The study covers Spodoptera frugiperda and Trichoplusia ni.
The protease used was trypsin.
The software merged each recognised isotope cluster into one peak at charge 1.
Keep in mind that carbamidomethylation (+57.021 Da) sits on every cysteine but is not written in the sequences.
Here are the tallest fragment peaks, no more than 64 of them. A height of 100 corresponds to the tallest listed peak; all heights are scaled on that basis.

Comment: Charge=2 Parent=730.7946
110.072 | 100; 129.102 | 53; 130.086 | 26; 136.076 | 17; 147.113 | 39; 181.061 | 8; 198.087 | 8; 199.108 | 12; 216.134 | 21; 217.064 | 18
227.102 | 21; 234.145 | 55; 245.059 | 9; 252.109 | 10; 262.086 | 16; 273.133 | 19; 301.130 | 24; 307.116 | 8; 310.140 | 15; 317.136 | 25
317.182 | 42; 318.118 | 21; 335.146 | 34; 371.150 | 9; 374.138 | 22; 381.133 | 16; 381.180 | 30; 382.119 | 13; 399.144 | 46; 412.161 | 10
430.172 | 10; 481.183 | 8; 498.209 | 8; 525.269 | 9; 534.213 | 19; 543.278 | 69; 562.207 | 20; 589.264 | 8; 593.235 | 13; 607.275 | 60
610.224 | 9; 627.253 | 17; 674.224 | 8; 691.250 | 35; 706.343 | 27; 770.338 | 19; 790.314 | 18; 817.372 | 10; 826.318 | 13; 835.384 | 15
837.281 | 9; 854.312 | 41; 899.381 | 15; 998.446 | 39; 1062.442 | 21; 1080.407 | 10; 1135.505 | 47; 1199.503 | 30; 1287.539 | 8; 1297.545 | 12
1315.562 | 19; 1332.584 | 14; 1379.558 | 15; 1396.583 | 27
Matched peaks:
  147.11 y1 +K
  234.15 y2 +S
  381.18 y3 +M(ox)
  607.28 y5 +PE
  770.34 y6 +Y
  899.38 y7 +E
  1062.44 y8 +Y
  1199.50 y9 +H
  262.09 b2 +M(ox)N
  399.14 b3 +H
  562.21 b4 +Y
  691.25 b5 +E
  854.31 b6 +Y
  1080.41 b8 +PE
  129.10 y1-H2O
  130.09 y1-NH3
  216.13 y2-H2O
  317.18 y3-CH4SO
  543.28 y5-CH4SO
  589.26 y5-H2O
  706.34 y6-CH4SO
  835.38 y7-CH4SO
  998.45 y8-CH4SO
  1135.51 y9-CH4SO
  198.09 b2-CH4SO
  245.06 b2-NH3
  335.15 b3-CH4SO
  381.13 b3-H2O
  382.12 b3-NH3
  498.21 b4-CH4SO
  627.25 b5-CH4SO
  674.22 b5-NH3
  790.31 b6-CH4SO
  837.28 b6-NH3
  371.15 a3
  534.21 a4
  826.32 a6
  199.11 internal-PE-CO
  227.10 internal-PE
  252.11 internal-NH
  273.13 internal-HY-CO
  301.13 internal-HY
  374.14 internal-PEM(ox)
  412.16 internal-HYE-H2O
  430.17 internal-HYE
  593.24 internal-HYEY
  110.07 H immonium
  136.08 Y immonium
Potential peptides:
  M(ox)NHYEYPEM(ox)SK	99%
Mods: oxidation on M1 and oxidation on M9 | Chemical formula: C62H89N15O22S2 | Matched intensity: 84% | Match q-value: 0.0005 | Order taken from the database: M1-N2, P7-E8